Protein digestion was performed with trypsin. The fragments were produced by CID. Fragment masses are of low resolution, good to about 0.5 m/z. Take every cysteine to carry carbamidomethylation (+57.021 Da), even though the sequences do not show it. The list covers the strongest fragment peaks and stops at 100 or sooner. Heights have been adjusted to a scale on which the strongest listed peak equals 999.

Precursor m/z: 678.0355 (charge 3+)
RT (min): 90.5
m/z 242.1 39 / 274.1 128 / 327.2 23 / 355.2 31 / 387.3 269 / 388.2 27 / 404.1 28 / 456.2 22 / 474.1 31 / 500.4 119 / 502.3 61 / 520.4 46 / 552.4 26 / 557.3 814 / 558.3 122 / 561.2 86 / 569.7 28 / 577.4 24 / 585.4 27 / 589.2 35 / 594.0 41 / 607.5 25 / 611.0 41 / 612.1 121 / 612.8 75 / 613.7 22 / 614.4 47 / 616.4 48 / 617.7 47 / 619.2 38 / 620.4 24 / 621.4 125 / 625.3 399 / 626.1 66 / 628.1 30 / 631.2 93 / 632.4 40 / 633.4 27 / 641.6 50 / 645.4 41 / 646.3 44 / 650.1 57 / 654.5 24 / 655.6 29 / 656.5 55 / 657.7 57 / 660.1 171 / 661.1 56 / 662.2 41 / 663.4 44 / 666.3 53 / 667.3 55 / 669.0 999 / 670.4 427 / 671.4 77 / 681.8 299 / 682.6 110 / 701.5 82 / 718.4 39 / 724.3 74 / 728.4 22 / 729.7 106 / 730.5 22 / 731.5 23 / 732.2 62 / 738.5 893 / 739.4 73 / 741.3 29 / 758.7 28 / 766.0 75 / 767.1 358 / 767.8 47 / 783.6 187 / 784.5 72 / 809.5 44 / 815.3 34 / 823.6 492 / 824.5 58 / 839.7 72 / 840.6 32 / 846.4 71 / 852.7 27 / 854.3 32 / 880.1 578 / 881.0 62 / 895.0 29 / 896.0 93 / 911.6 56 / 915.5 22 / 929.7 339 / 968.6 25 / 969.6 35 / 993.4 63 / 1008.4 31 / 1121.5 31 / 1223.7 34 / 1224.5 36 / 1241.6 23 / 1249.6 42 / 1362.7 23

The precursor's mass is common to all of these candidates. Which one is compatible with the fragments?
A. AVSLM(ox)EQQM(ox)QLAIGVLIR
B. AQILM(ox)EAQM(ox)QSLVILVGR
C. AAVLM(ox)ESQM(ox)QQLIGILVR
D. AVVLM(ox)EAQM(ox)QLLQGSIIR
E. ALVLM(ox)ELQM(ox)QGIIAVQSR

Option C.

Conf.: almost certain
Assignments:
b3	242.1
y2	274.1
b4	355.2
y3	387.3
y3 M+1	388.2
y4	500.4
b5	502.3
y9^2	520.4
y5	557.3
y5 M+1	558.3
b10^2	561.2
y10^2	594.0
b11^2	625.3
b6	631.2
y6	670.4
y6 M+1	671.4
b12^2	681.8
y12^2	701.5
b7	718.4
b13^2	738.5
y13^2	766.0
b14^2	767.1
y7	783.6
y7 M+1	784.5
b15^2	823.6
b8	846.4
b16^2	880.1
y15^2	896.0
y8	911.6
b17^2	929.7
b9	993.4
b10	1121.5
b11	1249.6
b12	1362.7